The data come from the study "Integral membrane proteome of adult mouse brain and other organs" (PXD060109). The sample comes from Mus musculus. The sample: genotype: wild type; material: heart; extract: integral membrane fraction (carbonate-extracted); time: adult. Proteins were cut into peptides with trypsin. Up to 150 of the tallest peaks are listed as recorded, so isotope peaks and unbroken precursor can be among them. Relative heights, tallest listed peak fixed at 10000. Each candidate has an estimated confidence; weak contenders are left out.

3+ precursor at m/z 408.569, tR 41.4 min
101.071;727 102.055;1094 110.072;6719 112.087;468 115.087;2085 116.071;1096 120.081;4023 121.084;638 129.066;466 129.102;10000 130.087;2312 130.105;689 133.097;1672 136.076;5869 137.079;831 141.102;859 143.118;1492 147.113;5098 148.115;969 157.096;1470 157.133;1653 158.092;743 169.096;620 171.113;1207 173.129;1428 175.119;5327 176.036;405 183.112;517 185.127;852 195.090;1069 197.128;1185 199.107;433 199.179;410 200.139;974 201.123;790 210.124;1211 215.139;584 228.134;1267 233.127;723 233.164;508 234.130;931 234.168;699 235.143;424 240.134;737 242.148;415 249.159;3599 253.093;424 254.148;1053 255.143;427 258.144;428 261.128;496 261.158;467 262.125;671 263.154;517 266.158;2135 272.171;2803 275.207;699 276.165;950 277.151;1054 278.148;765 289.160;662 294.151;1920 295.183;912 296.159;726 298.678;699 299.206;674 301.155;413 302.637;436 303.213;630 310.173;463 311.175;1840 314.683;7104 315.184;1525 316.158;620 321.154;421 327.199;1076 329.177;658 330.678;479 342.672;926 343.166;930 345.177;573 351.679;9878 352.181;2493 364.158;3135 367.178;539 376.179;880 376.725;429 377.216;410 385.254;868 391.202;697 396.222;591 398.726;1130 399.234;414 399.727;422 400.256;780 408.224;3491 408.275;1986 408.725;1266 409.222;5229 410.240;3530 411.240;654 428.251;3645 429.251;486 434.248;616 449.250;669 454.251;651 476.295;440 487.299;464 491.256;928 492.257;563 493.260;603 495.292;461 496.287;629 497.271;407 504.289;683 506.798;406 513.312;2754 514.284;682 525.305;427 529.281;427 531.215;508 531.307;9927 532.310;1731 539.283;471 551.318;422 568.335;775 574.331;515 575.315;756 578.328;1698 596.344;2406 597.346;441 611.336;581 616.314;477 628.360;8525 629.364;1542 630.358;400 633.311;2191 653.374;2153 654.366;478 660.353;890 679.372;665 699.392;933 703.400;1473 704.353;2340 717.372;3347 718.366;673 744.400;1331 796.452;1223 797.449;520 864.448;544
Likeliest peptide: [Formyl]-KAVTPAPPMKR
Conf.: 0.55
Alternatives: KAVT[Formyl]PAPPMKR 0.15
Same sequence; the site is what is uncertain.
Precursor neutral mass: 1222.685 Da
Ions assigned (first sequence): 129.102 a1+ | 531.307 y4+ | 628.360 y5+ | 314.683 y5++ | 175.119 y1+ | 428.251 b4+ | 410.240 b4-H2O+ | 596.344 b6+ | 266.158 y4++ | 532.310 y4+ 13C | 578.328 b6-H2O+ | 629.364 y5+ 13C | 315.184 y5++ 13C | 157.096 b1+ | 228.134 b2+ | 796.452 y7+ | 210.124 b2-H2O+ | 398.726 y7++ | 327.199 b3+ | 254.148 b5-H2O++ | 200.139 a2+ | 699.392 y6+ | 400.256 a4+ | 158.092 y1-NH3+ | 298.678 b6++ | 130.105 a1+ 13C | 514.284 y4-NH3+ | 299.206 a3+ | 449.250 y8++ | 411.240 b4-H2O+ 13C | 454.251 int PPMK | 303.213 y2+ | 434.248 y3+ | 611.336 y5-NH3+ | 797.449 y7+ 13C | 263.154 b5++ | 429.251 b4+ 13C | 112.087 R-NH3 immonium | 310.173 b3-NH3+ | 597.346 b6+ 13C | 525.305 b5+